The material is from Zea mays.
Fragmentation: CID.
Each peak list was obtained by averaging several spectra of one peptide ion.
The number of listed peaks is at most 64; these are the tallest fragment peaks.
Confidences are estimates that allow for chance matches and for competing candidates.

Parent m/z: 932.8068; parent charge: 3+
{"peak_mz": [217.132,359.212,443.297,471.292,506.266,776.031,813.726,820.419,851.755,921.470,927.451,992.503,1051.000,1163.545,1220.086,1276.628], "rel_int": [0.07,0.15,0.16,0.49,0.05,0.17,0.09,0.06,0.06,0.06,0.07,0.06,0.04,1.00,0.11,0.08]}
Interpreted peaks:
506.266  y4
820.419  y8
921.470  y9
992.503  y10
1163.545  y22 2+
1220.086  y23 2+
813.726  y23 3+
1276.628  y24 2+
471.292  b4
217.132  a2
443.297  a4
Top hit: IMLLPEDDPNATHIMIATGTGVAPYR
Confidence in the match: probable, 90%
Modified residues: none | Elemental formula: C123H198N32O38S2 | Stretches of unproven order: I1-M2, P5-I16, G19-V22, A23-R26